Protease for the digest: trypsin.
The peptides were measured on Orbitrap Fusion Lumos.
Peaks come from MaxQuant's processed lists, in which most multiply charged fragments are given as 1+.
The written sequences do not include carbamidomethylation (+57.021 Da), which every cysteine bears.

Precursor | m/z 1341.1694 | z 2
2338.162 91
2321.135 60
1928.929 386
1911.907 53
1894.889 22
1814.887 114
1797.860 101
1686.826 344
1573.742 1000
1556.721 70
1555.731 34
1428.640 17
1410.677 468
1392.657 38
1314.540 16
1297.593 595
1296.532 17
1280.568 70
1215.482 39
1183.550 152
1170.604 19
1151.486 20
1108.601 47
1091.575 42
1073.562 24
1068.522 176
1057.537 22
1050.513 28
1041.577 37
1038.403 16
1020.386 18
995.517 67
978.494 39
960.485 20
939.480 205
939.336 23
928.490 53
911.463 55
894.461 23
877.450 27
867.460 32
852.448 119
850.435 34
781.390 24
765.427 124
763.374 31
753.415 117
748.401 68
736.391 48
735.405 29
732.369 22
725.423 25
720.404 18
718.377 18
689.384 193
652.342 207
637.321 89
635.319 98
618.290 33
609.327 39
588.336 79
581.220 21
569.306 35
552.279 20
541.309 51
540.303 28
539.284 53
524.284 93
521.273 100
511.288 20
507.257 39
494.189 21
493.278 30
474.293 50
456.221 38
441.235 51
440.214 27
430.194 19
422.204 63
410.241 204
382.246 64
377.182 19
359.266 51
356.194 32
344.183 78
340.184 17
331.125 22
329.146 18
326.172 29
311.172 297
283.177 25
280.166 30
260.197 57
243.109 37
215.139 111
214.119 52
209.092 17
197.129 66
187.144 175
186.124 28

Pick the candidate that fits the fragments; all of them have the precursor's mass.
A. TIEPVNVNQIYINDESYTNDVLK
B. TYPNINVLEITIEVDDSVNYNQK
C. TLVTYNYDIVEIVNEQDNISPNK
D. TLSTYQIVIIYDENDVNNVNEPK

Pick A, TIEPVNVNQIYINDESYTNDVLK. Matched b and y ions stand at 24 for A, 1 for B, 1 for C and 1 for D.

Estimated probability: 0.99
Assignments: 260.20 y2 +LK, 359.27 y3 +V, 474.29 y4 +D, 588.34 y5 +N, 689.38 y6 +T, 852.45 y7 +Y, 939.48 y8 +S, 1068.52 y9 +E, 1183.55 y10 +D, 1297.59 y11 +N, 1410.68 y12 +I, 1573.74 y13 +Y, 1686.83 y14 +I, 1814.89 y15 +Q, 1928.93 y16 +N, 2338.16 y20, 215.14 b2 +TI, 344.18 b3 +E, 441.24 b4 +P, 540.30 b5 +V, 753.42 b7 +NV, 867.46 b8 +N, 995.52 b9 +Q, 1108.60 b10 +I, 1050.51 y9-H2O, 1280.57 y11-NH3, 1392.66 y12-H2O, 1555.73 y13-H2O, 1556.72 y13-NH3, 1797.86 y15-NH3, 1911.91 y16-NH3, 2321.14 y20-NH3, 197.13 b2-H2O, 326.17 b3-H2O, 637.32 b6-NH3, 735.41 b7-H2O, 736.39 b7-NH3, 850.44 b8-NH3, 978.49 b9-NH3, 1091.58 b10-NH3, 187.14 a2, 725.42 a7, 186.12 internal-VN-CO, 214.12 internal-VN, 243.11 internal-NQ, 311.17 internal-PVN, 329.15 internal-NDV, 331.13 internal-TND, 356.19 internal-NQI, 410.24 internal-PVNV, 430.19 internal-TNDV, 440.21 internal-EPVN, 456.22 internal-NVNQ, 494.19 internal-YTND, 524.28 internal-PVNVN, 652.34 internal-PVNVNQ